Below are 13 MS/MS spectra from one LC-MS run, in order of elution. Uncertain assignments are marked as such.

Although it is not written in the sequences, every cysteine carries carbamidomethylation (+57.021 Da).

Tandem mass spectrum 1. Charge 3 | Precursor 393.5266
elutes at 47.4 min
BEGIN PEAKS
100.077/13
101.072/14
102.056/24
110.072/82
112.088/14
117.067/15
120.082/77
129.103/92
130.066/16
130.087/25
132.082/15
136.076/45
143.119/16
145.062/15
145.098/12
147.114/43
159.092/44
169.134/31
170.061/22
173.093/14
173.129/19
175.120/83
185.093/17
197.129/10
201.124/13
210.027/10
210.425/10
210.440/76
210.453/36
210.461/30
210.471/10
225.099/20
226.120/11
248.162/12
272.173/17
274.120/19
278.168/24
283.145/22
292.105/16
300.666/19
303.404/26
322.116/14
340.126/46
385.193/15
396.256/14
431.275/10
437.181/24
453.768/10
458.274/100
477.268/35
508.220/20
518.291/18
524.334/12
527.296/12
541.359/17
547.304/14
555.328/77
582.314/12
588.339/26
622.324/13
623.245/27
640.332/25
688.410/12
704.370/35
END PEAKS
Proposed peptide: HSDPADPPSVR picked at isotope +1 (99%)
Elemental formula: C49H76N16O18 | Organism: Drosophila melanogaster | Order not shown by the fragments: H1-S2, P8-V10
Marked peaks: 175.120 -> y1, 458.274 -> y4, 555.328 -> y5, 278.168 -> y5++, 225.099 -> b2, 340.126 -> b3, 437.181 -> b4, 508.220 -> b5, 623.245 -> b6, 322.116 -> b3-H2O, 110.072 -> H immonium, 112.088 -> R-NH3 immonium

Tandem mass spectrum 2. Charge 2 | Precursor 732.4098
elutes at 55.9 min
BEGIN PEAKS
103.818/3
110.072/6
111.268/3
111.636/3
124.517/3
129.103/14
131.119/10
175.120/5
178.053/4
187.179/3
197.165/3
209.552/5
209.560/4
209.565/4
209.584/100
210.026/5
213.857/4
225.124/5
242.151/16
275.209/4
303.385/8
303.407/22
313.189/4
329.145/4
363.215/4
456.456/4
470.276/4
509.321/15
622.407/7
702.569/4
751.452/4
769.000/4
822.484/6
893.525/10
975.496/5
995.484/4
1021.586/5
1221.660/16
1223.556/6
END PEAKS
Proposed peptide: LQAEQAAELPHKK picked at isotope +1 (99%)
Elemental formula: C64H107N19O20 | Order not shown by the fragments: L1-Q2, P10-H11
Marked peaks: 275.209 -> y2, 509.321 -> y4, 622.407 -> y5, 751.452 -> y6, 822.484 -> y7, 893.525 -> y8, 1021.586 -> y9, 1221.660 -> y11, 242.151 -> b2, 313.189 -> b3, 129.103 -> y1-H2O, 225.124 -> b2-NH3, 329.145 -> internal QAE, 363.215 -> internal PHK, 110.072 -> H immonium

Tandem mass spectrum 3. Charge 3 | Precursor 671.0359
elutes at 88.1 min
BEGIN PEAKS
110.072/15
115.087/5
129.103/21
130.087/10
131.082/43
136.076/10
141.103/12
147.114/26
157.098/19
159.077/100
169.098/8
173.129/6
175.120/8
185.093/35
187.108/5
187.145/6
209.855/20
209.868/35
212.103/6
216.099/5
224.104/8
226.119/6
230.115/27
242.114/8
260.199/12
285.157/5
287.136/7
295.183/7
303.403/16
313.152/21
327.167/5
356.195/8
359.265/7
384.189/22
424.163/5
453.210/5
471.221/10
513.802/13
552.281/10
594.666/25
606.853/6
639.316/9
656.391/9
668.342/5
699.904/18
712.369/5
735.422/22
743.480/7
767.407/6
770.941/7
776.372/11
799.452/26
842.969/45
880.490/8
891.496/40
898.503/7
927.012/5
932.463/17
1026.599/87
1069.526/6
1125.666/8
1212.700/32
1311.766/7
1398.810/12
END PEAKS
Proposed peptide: SAAPSGAASVSVPADRVEVLK (99%)
Elemental formula: C86H147N25O30 | Precursor mass error: +5.6 ppm | Organism: Drosophila melanogaster | Order not shown by the fragments: S1-A2, P13-D15, R16-E18
Marked peaks: 147.114 -> y1, 260.199 -> y2, 359.265 -> y3, 743.480 -> y6, 1026.599 -> y9, 513.802 -> y9++, 1125.666 -> y10, 1212.700 -> y11, 606.853 -> y11++, 1311.766 -> y12, 656.391 -> y12++, 1398.810 -> y13, 699.904 -> y13++, 735.422 -> y14++, 770.941 -> y15++, 799.452 -> y16++, 842.969 -> y17++, 891.496 -> y18++, 594.666 -> y18+++, 927.012 -> y19++, 159.077 -> b2, 230.115 -> b3, 327.167 -> b4, 471.221 -> b6, 129.103 -> y1-H2O, 130.087 -> y1-NH3, 212.103 -> b3-H2O, 453.210 -> b6-H2O, 131.082 -> a2, 141.103 -> internal AP-CO, 157.098 -> internal PS-CO, 169.098 -> internal AP, 185.093 -> internal PS, 187.108 -> internal SV, 216.099 -> internal SGA, 224.104 -> internal PSG-H2O, 242.114 -> internal PSG, 287.136 -> internal SGAA, 313.152 -> internal APSG, 384.189 -> internal PSGAA, 668.342 -> internal PADRVE

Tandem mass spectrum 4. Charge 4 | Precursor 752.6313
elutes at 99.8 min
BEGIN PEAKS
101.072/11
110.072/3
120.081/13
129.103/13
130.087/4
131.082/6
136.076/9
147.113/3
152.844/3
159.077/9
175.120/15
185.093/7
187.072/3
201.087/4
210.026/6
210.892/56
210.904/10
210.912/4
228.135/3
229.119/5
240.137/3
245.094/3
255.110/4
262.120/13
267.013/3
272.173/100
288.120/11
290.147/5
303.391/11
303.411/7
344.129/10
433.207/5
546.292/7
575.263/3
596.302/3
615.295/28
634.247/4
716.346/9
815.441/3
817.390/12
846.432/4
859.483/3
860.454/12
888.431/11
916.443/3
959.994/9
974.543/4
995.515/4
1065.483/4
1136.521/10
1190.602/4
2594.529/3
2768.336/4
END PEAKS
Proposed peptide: FNIKNEQTEGRPLYLDAQATTPMDPR picked at isotope +2 (90%)
Elemental formula: C130H205N37O43S | Order not shown by the fragments: F1-N2, I3-D16, P22-D24
Marked peaks: 175.120 -> y1, 272.173 -> y2, 615.295 -> y5, 716.346 -> y6, 817.390 -> y7, 888.431 -> y8, 262.120 -> b2, 959.994 -> b16++, 995.515 -> b17++, 245.094 -> b2-NH3, 159.077 -> internal EG-CO, 187.072 -> internal EG, 228.135 -> internal NI, 229.119 -> internal LD, 288.120 -> internal TEG, 344.129 -> internal PMD, 101.072 -> Q immonium, 120.081 -> F immonium, 136.076 -> Y immonium

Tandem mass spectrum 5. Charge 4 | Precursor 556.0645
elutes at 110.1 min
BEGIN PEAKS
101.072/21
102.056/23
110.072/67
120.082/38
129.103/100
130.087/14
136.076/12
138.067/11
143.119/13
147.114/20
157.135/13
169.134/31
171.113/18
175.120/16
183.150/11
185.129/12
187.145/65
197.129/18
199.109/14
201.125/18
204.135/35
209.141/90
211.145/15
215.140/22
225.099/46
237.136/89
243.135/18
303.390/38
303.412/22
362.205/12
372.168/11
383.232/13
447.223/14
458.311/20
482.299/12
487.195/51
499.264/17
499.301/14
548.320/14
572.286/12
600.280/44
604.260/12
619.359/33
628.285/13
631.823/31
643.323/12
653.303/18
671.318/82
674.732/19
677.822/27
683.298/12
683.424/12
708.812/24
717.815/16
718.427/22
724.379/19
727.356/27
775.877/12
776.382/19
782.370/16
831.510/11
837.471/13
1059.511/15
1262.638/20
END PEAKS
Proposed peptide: HVPTLAVLKPGVVQVVENDGK with a sodium ion in place of a proton (+21.982 Da) (unlocalised) (90%)
Organism: Drosophila melanogaster
Marked peaks: 147.114 -> y1, 204.135 -> y2, 683.298 -> y6, 782.370 -> y7, 1262.638 -> y12, 631.823 -> y12++, 837.471 -> y16++, 237.136 -> b2, 548.320 -> b5, 619.359 -> b6, 718.427 -> b7, 831.510 -> b8, 129.103 -> y1-H2O, 130.087 -> y1-NH3, 209.141 -> a2, 383.232 -> internal PTLA, 482.299 -> internal PTLAV, 101.072 -> Q immonium, 110.072 -> H immonium

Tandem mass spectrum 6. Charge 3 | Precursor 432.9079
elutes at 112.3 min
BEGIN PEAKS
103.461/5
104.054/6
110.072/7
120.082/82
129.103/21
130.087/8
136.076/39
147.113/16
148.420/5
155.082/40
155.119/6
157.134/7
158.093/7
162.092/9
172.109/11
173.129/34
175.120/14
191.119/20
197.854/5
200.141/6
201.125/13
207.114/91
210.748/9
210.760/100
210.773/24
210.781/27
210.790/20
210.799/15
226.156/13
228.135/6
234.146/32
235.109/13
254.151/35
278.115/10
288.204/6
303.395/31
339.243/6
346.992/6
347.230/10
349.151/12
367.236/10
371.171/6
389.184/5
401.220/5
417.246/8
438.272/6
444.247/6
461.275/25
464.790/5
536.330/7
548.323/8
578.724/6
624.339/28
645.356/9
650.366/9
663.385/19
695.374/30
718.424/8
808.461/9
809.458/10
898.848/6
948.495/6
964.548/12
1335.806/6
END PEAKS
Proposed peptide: SFPGVLAYNISK picked at isotope +1 (99%)
Elemental formula: C61H94N14O17 | Order not shown by the fragments: S1-F2
Marked peaks: 147.113 -> y1, 234.146 -> y2, 347.230 -> y3, 461.275 -> y4, 624.339 -> y5, 695.374 -> y6, 808.461 -> y7, 964.548 -> y9, 235.109 -> b2, 389.184 -> b4, 129.103 -> y1-H2O, 130.087 -> y1-NH3, 444.247 -> y4-NH3, 371.171 -> b4-H2O, 207.114 -> a2, 254.151 -> internal PGV, 349.151 -> internal AYN, 367.236 -> internal PGVL, 401.220 -> internal FPGV, 438.272 -> internal PGVLA, 120.082 -> F immonium, 136.076 -> Y immonium, 809.458 -> y7 iso1

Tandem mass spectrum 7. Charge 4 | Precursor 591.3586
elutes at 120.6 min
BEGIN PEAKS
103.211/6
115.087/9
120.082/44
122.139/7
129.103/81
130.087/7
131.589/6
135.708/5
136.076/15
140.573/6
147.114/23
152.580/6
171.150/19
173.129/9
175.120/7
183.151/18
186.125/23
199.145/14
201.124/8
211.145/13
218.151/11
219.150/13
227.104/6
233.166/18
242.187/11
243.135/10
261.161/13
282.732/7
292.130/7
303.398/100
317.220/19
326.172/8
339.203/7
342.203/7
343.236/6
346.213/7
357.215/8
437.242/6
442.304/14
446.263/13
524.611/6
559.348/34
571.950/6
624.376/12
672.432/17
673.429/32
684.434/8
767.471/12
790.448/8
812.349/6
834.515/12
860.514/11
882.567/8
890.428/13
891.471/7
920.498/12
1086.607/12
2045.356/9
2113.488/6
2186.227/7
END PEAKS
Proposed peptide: IKTVPLDIGKPIPESTLLEVAK picked at isotope +1 (99%)
Elemental formula: C109H189N25O32 | Order not shown by the fragments: I1-K2, P5-D7, I8-I12, P13-E14, S15-T16
Marked peaks: 147.114 -> y1, 218.151 -> y2, 317.220 -> y3, 446.263 -> y4, 559.348 -> y5, 672.432 -> y6, 860.514 -> y8, 1086.607 -> y10, 242.187 -> b2, 343.236 -> b3, 442.304 -> b4, 767.471 -> b7, 129.103 -> y1-H2O, 130.087 -> y1-NH3, 201.124 -> y2-NH3, 326.172 -> internal PLD, 342.203 -> internal LDI, 437.242 -> internal PIPE, 624.376 -> internal PLDIGK, 673.429 -> y6 iso1

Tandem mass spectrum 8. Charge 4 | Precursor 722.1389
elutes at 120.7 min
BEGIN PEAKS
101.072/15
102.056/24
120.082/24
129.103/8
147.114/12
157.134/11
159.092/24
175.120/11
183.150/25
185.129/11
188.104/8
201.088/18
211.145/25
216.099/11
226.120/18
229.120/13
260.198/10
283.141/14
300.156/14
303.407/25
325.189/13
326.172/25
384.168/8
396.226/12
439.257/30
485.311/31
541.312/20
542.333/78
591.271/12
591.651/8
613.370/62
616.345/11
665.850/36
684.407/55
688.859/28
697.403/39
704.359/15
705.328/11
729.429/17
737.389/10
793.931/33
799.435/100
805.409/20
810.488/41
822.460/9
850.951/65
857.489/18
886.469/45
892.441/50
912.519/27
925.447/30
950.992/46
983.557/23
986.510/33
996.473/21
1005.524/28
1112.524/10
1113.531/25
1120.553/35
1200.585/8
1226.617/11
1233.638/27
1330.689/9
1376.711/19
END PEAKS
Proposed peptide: IRGVDGVLWGGHEPLNAEALDAAGPQLK picked at isotope +2 (99%)
Elemental formula: C128H203N37O39 | Order not shown by the fragments: I1-D5, G6-V7, W9-E13, P25-Q26
Marked peaks: 147.114 -> y1, 260.198 -> y2, 485.311 -> y4, 542.333 -> y5, 613.370 -> y6, 684.407 -> y7, 799.435 -> y8, 912.519 -> y9, 983.557 -> y10, 541.312 -> b5, 697.403 -> b7, 810.488 -> b8, 1376.711 -> b13, 688.859 -> b13++, 737.389 -> b14++, 793.931 -> b15++, 850.951 -> b16++, 886.469 -> b17++, 950.992 -> b18++, 986.510 -> b19++, 129.103 -> y1-H2O, 157.134 -> internal AL-CO, 183.150 -> internal PL-CO, 185.129 -> internal AL, 201.088 -> internal AE, 211.145 -> internal PL, 226.120 -> internal PQ, 229.120 -> internal LD, 283.141 -> internal GPQ, 300.156 -> internal ALD, 325.189 -> internal PLN, 396.226 -> internal PLNA, 101.072 -> Q immonium, 102.056 -> E immonium, 159.092 -> W immonium

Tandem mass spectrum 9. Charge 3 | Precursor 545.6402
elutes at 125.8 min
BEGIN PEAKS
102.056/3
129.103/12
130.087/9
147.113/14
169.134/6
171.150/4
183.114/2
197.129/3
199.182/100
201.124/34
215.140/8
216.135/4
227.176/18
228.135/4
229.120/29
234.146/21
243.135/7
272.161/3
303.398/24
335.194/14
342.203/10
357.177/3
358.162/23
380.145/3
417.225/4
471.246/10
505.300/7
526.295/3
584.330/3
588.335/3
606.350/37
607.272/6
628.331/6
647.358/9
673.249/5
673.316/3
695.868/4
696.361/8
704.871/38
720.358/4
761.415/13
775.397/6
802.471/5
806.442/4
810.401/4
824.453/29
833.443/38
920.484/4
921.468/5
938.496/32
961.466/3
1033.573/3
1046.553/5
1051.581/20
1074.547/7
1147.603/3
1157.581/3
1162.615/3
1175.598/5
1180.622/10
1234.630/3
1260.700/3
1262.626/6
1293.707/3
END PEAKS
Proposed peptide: none found

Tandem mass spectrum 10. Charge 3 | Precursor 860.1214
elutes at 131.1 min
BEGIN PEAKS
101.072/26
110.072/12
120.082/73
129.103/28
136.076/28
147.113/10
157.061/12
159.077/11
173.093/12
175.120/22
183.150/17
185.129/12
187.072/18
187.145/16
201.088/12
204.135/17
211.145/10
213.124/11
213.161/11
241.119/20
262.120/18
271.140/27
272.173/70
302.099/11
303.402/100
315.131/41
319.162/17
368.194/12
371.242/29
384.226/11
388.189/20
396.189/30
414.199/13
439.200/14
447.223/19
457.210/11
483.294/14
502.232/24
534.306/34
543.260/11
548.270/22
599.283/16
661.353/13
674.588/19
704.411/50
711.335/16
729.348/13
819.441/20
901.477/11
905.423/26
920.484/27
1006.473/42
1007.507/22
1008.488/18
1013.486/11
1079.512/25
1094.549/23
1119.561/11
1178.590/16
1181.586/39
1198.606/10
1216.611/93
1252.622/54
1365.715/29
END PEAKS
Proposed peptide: GEQVDTVIVGNVIASSSTDGIYVPR picked at isotope +2 (98%)
Elemental formula: C111H182N30O40 | Organism: Drosophila melanogaster | Order not shown by the fragments: G1-E2, D5-V7, I8-V12, G20-I21
Marked peaks: 175.120 -> y1, 272.173 -> y2, 371.242 -> y3, 534.306 -> y4, 704.411 -> y6, 819.441 -> y7, 920.484 -> y8, 1094.549 -> y10, 1181.586 -> y11, 1252.622 -> y12, 1365.715 -> y13, 187.072 -> b2, 315.131 -> b3, 414.199 -> b4, 729.348 -> b7, 396.189 -> b4-H2O, 711.335 -> b7-H2O, 159.077 -> a2, 271.140 -> internal VGN, 384.226 -> internal IVGN, 101.072 -> Q immonium, 136.076 -> Y immonium

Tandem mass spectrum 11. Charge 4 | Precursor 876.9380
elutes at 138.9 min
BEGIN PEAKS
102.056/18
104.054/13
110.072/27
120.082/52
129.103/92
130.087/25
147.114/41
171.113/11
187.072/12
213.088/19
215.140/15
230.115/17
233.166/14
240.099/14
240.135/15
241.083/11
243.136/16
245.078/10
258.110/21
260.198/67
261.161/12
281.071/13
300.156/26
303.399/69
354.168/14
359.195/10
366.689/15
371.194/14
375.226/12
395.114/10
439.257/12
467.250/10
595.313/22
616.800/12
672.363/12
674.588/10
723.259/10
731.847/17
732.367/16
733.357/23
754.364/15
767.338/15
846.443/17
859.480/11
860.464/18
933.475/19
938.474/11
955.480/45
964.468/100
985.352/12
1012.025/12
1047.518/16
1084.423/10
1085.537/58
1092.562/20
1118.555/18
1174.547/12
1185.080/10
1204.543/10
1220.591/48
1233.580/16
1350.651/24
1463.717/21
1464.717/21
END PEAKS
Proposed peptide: QELIEHLSNADETLGELFLEEKPFTEDDIK picked at isotope +2 (80%); else QELIEHLSN(deam)ADETLGELFLEEKPFTEDDIK picked at isotope +1 (10%)
Organism: Drosophila melanogaster
Marked peaks under the best match: 147.114 -> y1, 260.198 -> y2, 375.226 -> y3, 964.468 -> y8, 1092.562 -> y9, 1350.651 -> y11, 732.367 -> y12++, 955.480 -> y16++, 1012.025 -> y17++, 258.110 -> b2, 371.194 -> b3, 129.103 -> y1-H2O, 130.087 -> y1-NH3, 240.099 -> b2-H2O, 241.083 -> b2-NH3, 354.168 -> b3-NH3, 467.250 -> b4-NH3, 595.313 -> b5-H2O, 733.357 -> b6-NH3, 366.689 -> b6-H2O++, 846.443 -> b7-NH3, 933.475 -> b8-NH3, 1047.518 -> b9-NH3, 1118.555 -> b10-NH3, 1233.580 -> b11-NH3, 616.800 -> b11-H2O++, 731.847 -> b13-H2O++, 230.115 -> a2, 171.113 -> internal LG, 187.072 -> internal AD, 215.140 -> internal TL, 233.166 -> internal LF-CO, 243.136 -> internal EL, 245.078 -> internal DE, 261.161 -> internal LF, 300.156 -> internal LGE, 102.056 -> E immonium, 110.072 -> H immonium, 120.082 -> F immonium

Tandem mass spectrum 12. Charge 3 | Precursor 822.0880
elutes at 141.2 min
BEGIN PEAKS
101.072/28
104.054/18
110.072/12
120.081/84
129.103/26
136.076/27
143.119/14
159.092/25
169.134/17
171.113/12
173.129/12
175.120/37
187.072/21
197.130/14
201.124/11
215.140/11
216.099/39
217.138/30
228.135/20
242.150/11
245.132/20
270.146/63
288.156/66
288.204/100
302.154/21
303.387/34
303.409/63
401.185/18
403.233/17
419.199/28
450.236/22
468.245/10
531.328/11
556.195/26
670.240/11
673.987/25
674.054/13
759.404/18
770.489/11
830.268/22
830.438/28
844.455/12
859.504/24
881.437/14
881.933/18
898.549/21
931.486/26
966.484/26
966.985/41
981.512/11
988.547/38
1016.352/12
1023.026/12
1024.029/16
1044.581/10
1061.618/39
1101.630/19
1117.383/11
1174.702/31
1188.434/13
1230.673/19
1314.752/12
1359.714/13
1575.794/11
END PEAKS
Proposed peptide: SSIMLGLGETDEEIENTLKDLR picked at isotope +1 (99%)
Elemental formula: C103H175N27O40S | Organism: Drosophila melanogaster | Order not shown by the fragments: S1-I3, G6-L7, T10-D11, N16-L18
Marked peaks: 175.120 -> y1, 288.204 -> y2, 403.233 -> y3, 531.328 -> y4, 859.504 -> y7, 988.547 -> y8, 1101.630 -> y9, 1230.673 -> y10, 1359.714 -> y11, 1575.794 -> y13, 881.437 -> y15++, 966.484 -> y17++, 1023.026 -> y18++, 288.156 -> b3, 419.199 -> b4, 759.404 -> b8, 270.146 -> b3-H2O, 401.185 -> b4-H2O, 228.135 -> internal GLG, 302.154 -> internal MLG, 104.054 -> M immonium, 881.933 -> y15++ iso1, 966.985 -> y17++ iso1

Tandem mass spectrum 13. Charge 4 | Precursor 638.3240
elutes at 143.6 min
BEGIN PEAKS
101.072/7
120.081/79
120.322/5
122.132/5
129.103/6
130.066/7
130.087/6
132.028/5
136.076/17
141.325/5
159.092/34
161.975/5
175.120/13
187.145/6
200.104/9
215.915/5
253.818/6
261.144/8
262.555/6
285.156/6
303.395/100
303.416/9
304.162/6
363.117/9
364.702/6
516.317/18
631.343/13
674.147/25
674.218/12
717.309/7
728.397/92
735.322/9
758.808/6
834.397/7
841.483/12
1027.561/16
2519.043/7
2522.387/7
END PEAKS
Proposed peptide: CMALSTAVFVGDAQAWIPDLVER picked at isotope +1 (90%)
Elemental formula: C113H177N29O34S2 | Order not shown by the fragments: C1-A3, L4-A7, V8-A15, L20-V21
Marked peaks: 175.120 -> y1, 304.162 -> y2, 516.317 -> y4, 631.343 -> y5, 728.397 -> y6, 364.702 -> y6++, 841.483 -> y7, 1027.561 -> y8, 363.117 -> b3, 735.322 -> b7, 717.309 -> b7-H2O, 200.104 -> internal AQ, 101.072 -> Q immonium, 120.081 -> F immonium, 159.092 -> W immonium

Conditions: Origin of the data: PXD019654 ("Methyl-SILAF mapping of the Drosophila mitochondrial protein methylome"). Sample from Drosophila melanogaster. The digest was prepared with trypsin. Precursor fragmentation: HCD.